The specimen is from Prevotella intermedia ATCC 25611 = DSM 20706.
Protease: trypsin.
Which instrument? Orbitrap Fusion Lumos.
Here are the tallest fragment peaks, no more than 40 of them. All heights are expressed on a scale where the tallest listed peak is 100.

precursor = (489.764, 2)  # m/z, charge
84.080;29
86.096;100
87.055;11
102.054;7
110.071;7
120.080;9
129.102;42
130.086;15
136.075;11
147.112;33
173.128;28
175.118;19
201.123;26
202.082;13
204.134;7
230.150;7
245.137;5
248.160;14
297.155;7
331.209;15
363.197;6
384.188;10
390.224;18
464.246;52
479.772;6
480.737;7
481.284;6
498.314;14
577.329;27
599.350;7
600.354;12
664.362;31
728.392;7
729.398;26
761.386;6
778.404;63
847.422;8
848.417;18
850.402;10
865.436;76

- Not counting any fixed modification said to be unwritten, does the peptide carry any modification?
  No, none to report.

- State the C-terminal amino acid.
  Residue: arginine (R).

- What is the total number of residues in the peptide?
  Residue count: 9.

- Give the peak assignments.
  imm. L/I 86.096, imm. N 87.055, a2 173.128, y1 175.118, b2 201.123, int SN 202.082, b3-H2O 297.155, y3 363.197, b4-H2O 384.188, y4 464.246, y5 577.329, y6 664.362, y7 778.404, y8-H2O 847.422, y8-NH3 848.417, y8 865.436

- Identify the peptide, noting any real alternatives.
  ISNSITTSR - 99%

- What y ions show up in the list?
  y1, y3, y4, y5, y6, y7 and y8.

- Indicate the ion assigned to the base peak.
  That's imm. L/I at m/z 86.096, in other words the immonium ion of leucine or isoleucine.